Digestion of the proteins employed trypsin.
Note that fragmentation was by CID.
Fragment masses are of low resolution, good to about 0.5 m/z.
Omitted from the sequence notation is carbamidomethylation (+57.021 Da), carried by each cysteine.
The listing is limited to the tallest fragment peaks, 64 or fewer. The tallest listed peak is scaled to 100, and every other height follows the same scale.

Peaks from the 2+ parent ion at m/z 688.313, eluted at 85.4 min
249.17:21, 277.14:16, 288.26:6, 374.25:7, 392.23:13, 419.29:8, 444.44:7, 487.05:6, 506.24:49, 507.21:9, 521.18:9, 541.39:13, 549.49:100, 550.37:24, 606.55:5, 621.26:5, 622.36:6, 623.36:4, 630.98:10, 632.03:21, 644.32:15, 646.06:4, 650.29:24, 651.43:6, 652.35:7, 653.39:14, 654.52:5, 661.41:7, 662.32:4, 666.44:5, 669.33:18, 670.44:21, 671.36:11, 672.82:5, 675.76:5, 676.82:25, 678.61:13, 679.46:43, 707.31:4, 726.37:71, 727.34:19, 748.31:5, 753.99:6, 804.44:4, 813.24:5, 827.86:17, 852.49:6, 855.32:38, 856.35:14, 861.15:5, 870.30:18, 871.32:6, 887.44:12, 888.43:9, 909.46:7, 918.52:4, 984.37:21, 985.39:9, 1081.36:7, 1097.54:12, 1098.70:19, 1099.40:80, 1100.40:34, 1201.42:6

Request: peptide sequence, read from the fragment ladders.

Given a precursor m/z of 688.313 and a charge of 2+, the neutral mass equals 1374.611 Da.

y series, C-terminal residue first, counted from water plus a proton (19.018):
y2 288.26: +269.24 = a gap that could be L/I + R
y3 419.29: +131.03 = M
y4 506.24: +86.95 = S
y5 669.33: +163.09 = Y
y6 726.37: +57.04 = G
y7 855.32: +128.95 = E
y8 984.37: +129.05 = E
y9 1099.40: +115.03 = D
Last y -> MH+ (whole peptide): 276.22 = a gap that could be E + F, or E + M(+15.99), or L/I + Y

b series (read from the N-terminus; start 1.007, a proton):
b2 277.14: +276.13 = a gap that could be E + F, or E + M(+15.99), or L/I + Y
b3 392.23: +115.09 = D
b4 521.18: +128.95 = E
b5 650.29: +129.11 = E
b6 707.31: +57.02 = G
b7 870.30: +162.99 = Y
b 1201.42: +331.12 = a stretch of undetermined residues
MH+ - H2O - last b ion: 156.19 = R

From b 1201.42, y 288.26 and the neutral mass: 113.05 = L/I

Putting the steps together: <276.13>DEEGYSMLR. This is not a full sequence. L is written for L/I.

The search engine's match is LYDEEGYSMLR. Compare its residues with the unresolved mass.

Gap 276.13 -> LY (276.147)
Its calculated mass is 1374.613 Da, and the precursor gives 1374.611.

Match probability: 99%
Ion assignments: 1099.40 [y9]; 726.37 [y6]; 506.24 [y4]; 679.46 [prec-H2O^2+]; 855.32 [y7]; 1100.40 [y9 isotope]; 650.29 [b5]; 249.17 [a2]; 984.37 [y8]; 632.03 [y10^2+]; 727.34 [y6 isotope]; 669.33 [y5]; 870.30 [b7]; 277.14 [b2]; 856.35 [y7 isotope]; 541.39 [y9-H2O^2+]; 392.23 [b3]; 521.18 [b4]; 507.21 [y4 isotope]; 985.39 [y8 isotope]; 419.29 [y3]; 374.25 [b3-H2O]; 652.35 [y5-NH3]; 1081.36 [y9-H2O]; 288.26 [y2]; 871.32 [b7 isotope]; 1201.42 [b10]; 707.31 [b6]